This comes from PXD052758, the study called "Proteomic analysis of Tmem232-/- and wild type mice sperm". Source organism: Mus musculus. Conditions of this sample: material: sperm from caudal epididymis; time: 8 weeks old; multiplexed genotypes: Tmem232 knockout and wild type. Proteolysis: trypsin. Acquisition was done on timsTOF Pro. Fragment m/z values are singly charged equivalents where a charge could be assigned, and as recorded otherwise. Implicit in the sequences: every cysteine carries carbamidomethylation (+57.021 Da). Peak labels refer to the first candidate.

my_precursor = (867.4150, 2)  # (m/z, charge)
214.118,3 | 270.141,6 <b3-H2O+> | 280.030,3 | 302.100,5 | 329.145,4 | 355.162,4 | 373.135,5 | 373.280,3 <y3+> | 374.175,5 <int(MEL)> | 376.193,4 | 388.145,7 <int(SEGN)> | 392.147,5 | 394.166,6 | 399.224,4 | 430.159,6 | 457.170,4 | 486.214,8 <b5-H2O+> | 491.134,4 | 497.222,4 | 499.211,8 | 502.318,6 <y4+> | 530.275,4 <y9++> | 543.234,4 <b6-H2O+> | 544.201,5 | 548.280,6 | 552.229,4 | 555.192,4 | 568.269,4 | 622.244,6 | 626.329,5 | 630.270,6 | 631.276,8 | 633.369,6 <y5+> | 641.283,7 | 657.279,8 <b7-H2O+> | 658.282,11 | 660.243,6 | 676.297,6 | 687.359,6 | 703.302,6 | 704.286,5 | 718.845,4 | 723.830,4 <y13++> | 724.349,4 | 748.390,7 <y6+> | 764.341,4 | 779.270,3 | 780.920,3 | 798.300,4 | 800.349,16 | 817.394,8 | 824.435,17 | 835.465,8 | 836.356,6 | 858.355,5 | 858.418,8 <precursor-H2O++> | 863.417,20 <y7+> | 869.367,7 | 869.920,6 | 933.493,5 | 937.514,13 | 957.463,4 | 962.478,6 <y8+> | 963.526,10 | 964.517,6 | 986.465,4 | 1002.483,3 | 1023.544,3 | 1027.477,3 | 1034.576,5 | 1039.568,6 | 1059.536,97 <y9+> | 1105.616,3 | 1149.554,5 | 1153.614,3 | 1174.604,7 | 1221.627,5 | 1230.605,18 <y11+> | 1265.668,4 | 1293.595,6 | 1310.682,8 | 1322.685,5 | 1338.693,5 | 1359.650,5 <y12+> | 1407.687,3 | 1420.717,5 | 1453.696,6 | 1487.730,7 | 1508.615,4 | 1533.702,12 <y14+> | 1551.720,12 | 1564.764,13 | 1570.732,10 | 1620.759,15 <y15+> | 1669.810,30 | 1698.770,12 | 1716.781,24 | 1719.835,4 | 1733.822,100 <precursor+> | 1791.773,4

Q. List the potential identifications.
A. LSSSEGNPVDDMELIK
Assignment confidence: secure
Lower-ranked matches: none in contention